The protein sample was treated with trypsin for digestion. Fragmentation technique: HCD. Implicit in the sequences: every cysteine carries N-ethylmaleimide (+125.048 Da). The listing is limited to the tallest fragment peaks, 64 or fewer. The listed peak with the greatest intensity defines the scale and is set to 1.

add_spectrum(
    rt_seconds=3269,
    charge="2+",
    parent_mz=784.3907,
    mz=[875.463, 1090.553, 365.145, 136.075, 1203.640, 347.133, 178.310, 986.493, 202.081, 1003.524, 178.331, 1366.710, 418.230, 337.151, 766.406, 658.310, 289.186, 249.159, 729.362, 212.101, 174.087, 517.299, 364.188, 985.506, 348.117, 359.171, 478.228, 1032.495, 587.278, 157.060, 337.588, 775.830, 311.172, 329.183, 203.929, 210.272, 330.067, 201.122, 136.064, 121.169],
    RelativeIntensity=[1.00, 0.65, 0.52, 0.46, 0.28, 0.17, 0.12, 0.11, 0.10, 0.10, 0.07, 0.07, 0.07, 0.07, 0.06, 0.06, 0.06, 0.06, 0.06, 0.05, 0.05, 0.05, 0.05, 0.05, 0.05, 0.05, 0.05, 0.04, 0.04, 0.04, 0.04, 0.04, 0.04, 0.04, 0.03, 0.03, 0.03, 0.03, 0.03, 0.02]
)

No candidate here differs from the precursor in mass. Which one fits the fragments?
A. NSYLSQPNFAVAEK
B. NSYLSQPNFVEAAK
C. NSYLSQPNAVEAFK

Best fit: B

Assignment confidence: 99%
Peak assignments: 289.186 is y_3; 418.230 is y_4; 517.299 is y_5; 875.463 is y_8; 1003.524 is y_9; 1090.553 is y_10; 1203.640 is y_11; 1366.710 is y_12; 202.081 is b_2; 365.145 is b_3; 478.228 is b_4; 201.122 is y_2-NH3; 985.506 is y_9-H2O; 986.493 is y_9-NH3; 347.133 is b_3-H2O; 348.117 is b_3-NH3; 174.087 is a_2; 337.151 is a_3; 311.172 is internal LSQ-H2O; 329.183 is internal LSQ; 359.171 is internal PNF; 364.188 is internal SYL; 136.075 is imm Y